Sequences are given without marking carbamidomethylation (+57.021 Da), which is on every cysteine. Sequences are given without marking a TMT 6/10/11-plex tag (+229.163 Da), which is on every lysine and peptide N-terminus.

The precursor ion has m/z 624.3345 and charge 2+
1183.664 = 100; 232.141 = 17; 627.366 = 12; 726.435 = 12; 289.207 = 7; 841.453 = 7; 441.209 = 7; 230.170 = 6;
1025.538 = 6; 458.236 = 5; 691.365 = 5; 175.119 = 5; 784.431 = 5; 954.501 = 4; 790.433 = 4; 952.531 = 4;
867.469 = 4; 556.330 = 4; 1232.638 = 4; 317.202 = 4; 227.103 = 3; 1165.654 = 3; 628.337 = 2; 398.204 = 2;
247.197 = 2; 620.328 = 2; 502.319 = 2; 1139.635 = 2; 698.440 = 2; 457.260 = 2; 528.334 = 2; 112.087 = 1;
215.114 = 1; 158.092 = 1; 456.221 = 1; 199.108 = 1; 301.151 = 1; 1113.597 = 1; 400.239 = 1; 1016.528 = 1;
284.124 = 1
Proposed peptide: SM[Oxidation]GVAVPEGR, 99%
Chemical formula: C49[13C]4H91N14[15N]O17S
Calculated monoisotopic mass: 1246.6543 Da
Error: +0.1 ppm
Matched intensity: 45%
Bond coverage: 7 of 9
Source protein: Succinate--CoA ligase [ADP-forming] subunit beta (sucC, P66871)
Position in protein: 14-23
Precursor neutral mass: 1246.654 Da
Explained peaks: y1 = 175.119; y2 = 232.141; y4 = 458.236; y6 = 628.337; y8 = 784.431; b1 = 317.202; b4 = 620.328; b5 = 691.365; b6 = 790.433; b8 = 1016.528; y1-NH3 = 158.092; y2-NH3 = 215.114; y4-NH3 = 441.209; y9-CH4SO = 867.469; b2-CH4SO = 400.239; b3-CH4SO = 457.260; b4-CH4SO = 556.330; b5-CH4SO = 627.366; b6-CH4SO = 726.435; b8-CH4SO = 952.531; a1 = 289.207; PEG internal = 284.124; imm(R-NH3) = 112.087; whole tag = 230.170

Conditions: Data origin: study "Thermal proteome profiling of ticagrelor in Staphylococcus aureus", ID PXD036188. The sample material stems from Staphylococcus aureus. Two-dimensional thermal proteome profiling (temperature and ticagrelor concentration) was used to find proteins whose stability or abundance changes when Staphylococcus aureus lysate or live cells are exposed to the antiplatelet drug ticagrelor. This was part of a study of drug combinations in Gram-positive bacteria, where ticagrelor synergised with cationic antibiotics. Protease: trypsin. The spectra were recorded on Q Exactive.